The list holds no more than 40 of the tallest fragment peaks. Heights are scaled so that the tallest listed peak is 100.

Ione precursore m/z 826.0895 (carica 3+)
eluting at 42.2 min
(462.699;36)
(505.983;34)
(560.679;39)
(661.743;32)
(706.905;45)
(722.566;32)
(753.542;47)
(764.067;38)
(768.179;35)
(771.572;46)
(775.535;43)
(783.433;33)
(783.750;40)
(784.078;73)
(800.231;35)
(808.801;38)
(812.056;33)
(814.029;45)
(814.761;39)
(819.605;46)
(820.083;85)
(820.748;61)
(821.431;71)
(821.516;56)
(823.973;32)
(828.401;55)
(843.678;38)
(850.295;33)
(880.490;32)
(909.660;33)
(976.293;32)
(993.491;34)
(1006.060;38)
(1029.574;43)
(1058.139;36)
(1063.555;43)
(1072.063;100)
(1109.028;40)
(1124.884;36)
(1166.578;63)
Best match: [Acetyl]-SGFSSEERAAPFTLEYRVFLK
Chance of being right: 0.60
Competing matches: none
Interpreted peaks: y11²⁺ (706.905), y19³⁺ (764.067), precursor-H2O³⁺ (820.083), y18-NH3²⁺ (1063.555), y18²⁺ (1072.063), b19²⁺ (1109.028)

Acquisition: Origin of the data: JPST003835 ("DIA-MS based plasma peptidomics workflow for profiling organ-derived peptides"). The sample analysed here came from Mus musculus. Recorded for this sample: material: pancreas; extract: endogenous peptide extract. The analysis was done without digesting the sample with a protease. The data come from timsTOF HT.